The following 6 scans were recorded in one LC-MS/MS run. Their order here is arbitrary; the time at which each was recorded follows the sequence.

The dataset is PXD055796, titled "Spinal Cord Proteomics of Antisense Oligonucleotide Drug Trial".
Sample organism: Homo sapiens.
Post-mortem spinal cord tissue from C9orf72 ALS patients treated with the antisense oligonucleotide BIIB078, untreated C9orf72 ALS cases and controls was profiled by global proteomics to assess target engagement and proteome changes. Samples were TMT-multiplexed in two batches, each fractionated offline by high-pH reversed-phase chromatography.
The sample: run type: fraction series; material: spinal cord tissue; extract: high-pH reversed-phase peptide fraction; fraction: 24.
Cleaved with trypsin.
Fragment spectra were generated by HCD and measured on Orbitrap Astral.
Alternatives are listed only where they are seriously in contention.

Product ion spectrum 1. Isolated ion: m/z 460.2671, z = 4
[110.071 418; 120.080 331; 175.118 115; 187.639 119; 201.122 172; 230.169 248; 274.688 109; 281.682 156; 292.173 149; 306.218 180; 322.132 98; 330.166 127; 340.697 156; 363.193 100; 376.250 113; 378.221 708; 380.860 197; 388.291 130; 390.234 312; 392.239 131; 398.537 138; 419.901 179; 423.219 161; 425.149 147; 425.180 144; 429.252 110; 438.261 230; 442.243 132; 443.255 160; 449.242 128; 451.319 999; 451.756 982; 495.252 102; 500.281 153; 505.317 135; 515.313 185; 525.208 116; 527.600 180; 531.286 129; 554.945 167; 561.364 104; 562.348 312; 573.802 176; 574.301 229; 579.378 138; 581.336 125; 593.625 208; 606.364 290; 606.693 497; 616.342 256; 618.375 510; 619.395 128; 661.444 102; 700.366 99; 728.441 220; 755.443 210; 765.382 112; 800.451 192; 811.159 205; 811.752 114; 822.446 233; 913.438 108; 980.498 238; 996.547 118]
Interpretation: [+304.2071]-ALEHFPM[+15.9949]LQK[+304.2071]
Reliability: 0.99
Explained peaks: immonium H (110.071) | immonium F (120.080) | y2-NH3++ (281.682) | b1 (376.250) | b4++ (378.221) | y1 (451.319) | b5++ (451.756) | b6++ (500.281) | y2-H2O (561.364) | y2-NH3 (562.348) | b7++ (573.802) | b7++ iso1 (574.301) | y2 (579.378) | b3 (618.375) | b4 (755.443)
Elution time: 7.0 minutes

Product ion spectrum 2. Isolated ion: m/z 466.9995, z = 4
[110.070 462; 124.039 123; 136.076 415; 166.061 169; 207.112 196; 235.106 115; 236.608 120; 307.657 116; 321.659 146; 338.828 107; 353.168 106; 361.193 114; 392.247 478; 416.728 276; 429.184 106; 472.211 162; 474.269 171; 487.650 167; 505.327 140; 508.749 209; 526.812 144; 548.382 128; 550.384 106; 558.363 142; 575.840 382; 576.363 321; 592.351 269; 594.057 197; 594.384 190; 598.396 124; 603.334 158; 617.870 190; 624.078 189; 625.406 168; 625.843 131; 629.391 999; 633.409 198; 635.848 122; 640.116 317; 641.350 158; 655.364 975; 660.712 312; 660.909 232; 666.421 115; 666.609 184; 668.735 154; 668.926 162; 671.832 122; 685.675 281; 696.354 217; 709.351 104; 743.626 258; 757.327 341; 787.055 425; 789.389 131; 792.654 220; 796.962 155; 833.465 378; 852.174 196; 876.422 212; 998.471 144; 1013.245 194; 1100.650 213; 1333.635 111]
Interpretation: [+304.2071]-SLAYIHSFGIC[+57.0215]HR
Reliability: 0.99
Explained peaks: immonium H (110.070) | immonium Y (136.076) | y3++ (236.608) | y5++ (321.659) | b1 (392.247) | y3 (472.211) | b2 (505.327) | a3 (548.382) | b3-H2O (558.363) | b3 (576.363) | b8-H2O++ (603.334) | y11-H2O++ (671.832) | y6 (789.389) | y7 (876.422)
Elution time: 5.3 minutes

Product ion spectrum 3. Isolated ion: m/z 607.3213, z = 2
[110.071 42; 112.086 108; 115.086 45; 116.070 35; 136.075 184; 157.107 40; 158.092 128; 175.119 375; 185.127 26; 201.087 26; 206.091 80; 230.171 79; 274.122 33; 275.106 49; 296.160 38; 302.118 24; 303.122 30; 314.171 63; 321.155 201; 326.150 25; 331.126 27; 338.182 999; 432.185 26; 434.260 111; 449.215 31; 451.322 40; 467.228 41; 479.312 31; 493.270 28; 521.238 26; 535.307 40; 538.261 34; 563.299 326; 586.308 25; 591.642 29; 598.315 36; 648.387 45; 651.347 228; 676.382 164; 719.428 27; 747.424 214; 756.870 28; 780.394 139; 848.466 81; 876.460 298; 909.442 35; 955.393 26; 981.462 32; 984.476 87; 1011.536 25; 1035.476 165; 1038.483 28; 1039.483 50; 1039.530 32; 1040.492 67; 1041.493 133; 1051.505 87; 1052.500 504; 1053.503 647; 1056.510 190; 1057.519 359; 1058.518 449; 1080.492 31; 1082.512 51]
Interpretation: [+304.2071]-EEIAEYR
Reliability: 0.99
Explained peaks: immonium R-NH3 (112.086) | immonium Y (136.075) | y1-H2O (157.107) | y1-NH3 (158.092) | y1 (175.119) | int. IA (185.127) | int. AE (201.087) | int. EIA-H2O (296.160) | int. EIA (314.171) | y2-NH3 (321.155) | y2 (338.182) | b1 (434.260) | y3-H2O (449.215) | y3 (467.228) | y4-NH3 (521.238) | a2 (535.307) | y4 (538.261) | b2 (563.299) | parent-H2O++ (598.315) | a3 (648.387) | y5 (651.347) | b3 (676.382) | a4 (719.428) | b4 (747.424) | y6 (780.394) | a5 (848.466) | b5 (876.460) | a6 (1011.536) | b6 (1039.530)
Elution time: 2.3 minutes

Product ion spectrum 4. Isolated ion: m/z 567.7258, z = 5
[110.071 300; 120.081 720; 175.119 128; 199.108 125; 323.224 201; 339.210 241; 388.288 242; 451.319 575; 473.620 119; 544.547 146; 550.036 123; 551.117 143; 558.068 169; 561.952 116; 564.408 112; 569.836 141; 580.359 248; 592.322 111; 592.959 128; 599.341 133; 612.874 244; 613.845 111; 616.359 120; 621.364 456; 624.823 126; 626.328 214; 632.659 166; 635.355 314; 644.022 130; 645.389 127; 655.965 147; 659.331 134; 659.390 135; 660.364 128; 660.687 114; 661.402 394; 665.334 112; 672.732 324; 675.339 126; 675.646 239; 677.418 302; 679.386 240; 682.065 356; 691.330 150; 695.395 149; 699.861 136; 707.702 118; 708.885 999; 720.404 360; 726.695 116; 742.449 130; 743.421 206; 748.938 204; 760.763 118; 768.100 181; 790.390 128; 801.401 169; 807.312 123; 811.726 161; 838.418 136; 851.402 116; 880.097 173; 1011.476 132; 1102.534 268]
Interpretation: [+304.2071]-HTQIRPTMFPPK[+304.2071]DPEK[+304.2071]
Reliability: 0.98
Explained peaks: immonium H (110.071) | immonium F (120.081) | y3++ (339.210) | y1 (451.319) | y7+++ (473.620) | b7++ (569.836) | y2 (580.359) | y5++ (612.874) | b8++ (635.355) | int. PK[+304.2071]D (645.389) | y6++ (661.402) | y3 (677.418) | b9++ (708.885)
Elution time: 4.0 minutes

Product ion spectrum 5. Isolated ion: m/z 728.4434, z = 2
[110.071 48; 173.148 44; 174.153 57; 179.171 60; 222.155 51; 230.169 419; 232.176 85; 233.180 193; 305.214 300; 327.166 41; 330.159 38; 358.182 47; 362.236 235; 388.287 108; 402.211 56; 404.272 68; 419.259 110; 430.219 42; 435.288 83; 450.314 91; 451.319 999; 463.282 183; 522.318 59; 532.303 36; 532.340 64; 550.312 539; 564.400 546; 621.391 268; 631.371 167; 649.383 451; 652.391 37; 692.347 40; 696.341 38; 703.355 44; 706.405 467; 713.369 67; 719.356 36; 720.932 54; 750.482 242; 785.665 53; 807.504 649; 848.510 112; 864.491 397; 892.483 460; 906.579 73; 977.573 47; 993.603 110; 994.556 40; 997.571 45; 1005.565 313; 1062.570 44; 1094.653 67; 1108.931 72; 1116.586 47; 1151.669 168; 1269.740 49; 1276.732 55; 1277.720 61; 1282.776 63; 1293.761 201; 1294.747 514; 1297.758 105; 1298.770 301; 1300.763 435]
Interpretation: [+304.2071]-GTSVGWLK[+304.2071]
Reliability: 0.99
Explained peaks: cleaved tag (305.214) | b1 (362.236) | a2 (435.288) | y1 (451.319) | b2 (463.282) | a3 (522.318) | b3-H2O (532.303) | b3 (550.312) | y2 (564.400) | a4 (621.391) | b4-H2O (631.371) | b4 (649.383) | b5 (706.405) | y3 (750.482) | y4 (807.504) | a6 (864.491) | b6 (892.483) | y5 (906.579) | a7 (977.573) | y6 (993.603) | b7 (1005.565) | y7 (1094.653)
Elution time: 7.0 minutes

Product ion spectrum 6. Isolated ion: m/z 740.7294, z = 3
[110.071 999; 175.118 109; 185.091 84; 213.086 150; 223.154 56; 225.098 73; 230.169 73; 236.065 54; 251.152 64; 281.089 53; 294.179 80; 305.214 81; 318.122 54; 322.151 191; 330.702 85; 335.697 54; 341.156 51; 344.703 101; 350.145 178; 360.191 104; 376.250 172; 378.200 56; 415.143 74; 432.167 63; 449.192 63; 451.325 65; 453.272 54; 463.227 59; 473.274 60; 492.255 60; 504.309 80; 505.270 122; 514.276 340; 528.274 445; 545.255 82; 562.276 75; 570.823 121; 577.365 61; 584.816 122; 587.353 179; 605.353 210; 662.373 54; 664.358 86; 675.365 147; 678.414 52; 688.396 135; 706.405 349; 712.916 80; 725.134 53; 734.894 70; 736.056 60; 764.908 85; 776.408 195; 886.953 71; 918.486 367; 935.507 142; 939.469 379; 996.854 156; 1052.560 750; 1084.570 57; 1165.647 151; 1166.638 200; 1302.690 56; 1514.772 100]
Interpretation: [+304.2071]-AQTTPDHILYTLLNC[+57.0215]R
Reliability: 0.99
Explained peaks: immonium H (110.071) | y1 (175.118) | int. PD-CO (185.091) | int. PD (213.086) | int. HI-CO (223.154) | y3++ (225.098) | int. HI (251.152) | cleaved tag (305.214) | y2-NH3 (318.122) | int. PDH (350.145) | int. LYT-H2O (360.191) | b1 (376.250) | int. LYT (378.200) | y3-NH3 (432.167) | y3 (449.192) | int. PDHI (463.227) | b2 (504.309) | b7++ (528.274) | y4-NH3 (545.255) | y4 (562.276) | a3 (577.365) | b8++ (584.816) | b3-H2O (587.353) | b3 (605.353) | y5 (675.365) | a4 (678.414) | b4-H2O (688.396) | b4 (706.405) | b11-NH3++ (764.908) | y6 (776.408) | b6 (918.486) | y7 (939.469) | y8 (1052.560) | y9 (1165.647) | y10 (1302.690) | y12 (1514.772)
Elution time: 12.1 minutes